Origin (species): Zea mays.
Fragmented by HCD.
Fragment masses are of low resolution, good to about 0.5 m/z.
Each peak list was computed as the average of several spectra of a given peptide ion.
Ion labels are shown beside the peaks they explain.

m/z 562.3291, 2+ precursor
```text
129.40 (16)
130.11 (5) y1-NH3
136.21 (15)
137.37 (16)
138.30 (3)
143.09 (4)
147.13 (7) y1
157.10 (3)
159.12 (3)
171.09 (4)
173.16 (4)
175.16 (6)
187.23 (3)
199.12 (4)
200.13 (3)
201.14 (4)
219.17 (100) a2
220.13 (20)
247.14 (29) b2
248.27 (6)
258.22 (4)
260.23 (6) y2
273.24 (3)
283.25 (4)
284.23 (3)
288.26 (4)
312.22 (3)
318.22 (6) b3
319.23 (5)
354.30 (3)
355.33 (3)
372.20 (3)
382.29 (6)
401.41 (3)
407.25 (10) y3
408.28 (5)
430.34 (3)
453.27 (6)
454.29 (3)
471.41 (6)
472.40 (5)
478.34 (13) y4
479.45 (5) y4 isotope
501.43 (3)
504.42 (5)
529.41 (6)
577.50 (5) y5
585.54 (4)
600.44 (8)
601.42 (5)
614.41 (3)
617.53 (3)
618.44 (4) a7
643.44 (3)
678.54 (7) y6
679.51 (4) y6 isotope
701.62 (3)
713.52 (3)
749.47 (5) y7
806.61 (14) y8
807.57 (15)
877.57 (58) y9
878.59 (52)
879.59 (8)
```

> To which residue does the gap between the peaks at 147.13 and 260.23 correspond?
A residue mass of 113.08, that of leucine or isoleucine (L/I), matches the observed gap of 113.10.

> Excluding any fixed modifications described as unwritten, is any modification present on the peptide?
No, none.

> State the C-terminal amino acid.
Lysine, i.e. K.

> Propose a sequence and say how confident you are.
FVAGATVAFLK
Certainty: 0.99

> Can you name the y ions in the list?
y1, y2, y3, y4, y5, y6, y7, y8 and y9.

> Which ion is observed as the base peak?
Peak at m/z 219.17, assigned a2: the first 2 residues (FV), charge 1+, minus CO.